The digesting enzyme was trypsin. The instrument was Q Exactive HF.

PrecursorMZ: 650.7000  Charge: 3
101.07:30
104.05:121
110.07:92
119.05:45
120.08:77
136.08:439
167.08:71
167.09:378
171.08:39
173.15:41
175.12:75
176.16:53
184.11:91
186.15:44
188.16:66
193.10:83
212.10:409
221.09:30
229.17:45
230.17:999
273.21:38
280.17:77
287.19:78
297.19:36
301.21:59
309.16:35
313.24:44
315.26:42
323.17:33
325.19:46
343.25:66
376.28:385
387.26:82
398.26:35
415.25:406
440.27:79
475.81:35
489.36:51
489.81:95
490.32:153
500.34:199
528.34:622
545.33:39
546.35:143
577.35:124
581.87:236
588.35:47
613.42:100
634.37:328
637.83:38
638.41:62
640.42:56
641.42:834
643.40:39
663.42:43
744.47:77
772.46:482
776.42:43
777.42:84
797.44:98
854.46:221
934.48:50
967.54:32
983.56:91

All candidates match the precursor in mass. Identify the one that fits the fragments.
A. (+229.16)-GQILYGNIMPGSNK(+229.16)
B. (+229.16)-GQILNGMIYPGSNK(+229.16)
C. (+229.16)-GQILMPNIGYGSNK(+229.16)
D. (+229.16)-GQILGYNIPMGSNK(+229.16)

The peptide is (+229.16)-GQILMPNIGYGSNK(+229.16) (C). Match counts for b and y ions: 8 for A, 8 for B, 13 for C and 8 for D.

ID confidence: 90%
Peaks accounted for: 376.28 -> y1, 490.32 -> y2, 577.35 -> y3, 634.37 -> y4, 797.44 -> y5, 854.46 -> y6, 967.54 -> y7, 287.19 -> b1, 415.25 -> b2, 528.34 -> b3, 641.42 -> b4, 772.46 -> b5, 983.56 -> b7, 387.26 -> a2, 500.34 -> a3, 613.42 -> a4, 744.47 -> a5, 184.11 -> internal PN-CO, 193.10 -> internal GY-CO, 212.10 -> internal PN, 221.09 -> internal GY, 325.19 -> internal PNI, 101.07 -> imm. Q, 104.05 -> imm. M, 136.08 -> imm. Y, 230.17 -> cleaved tag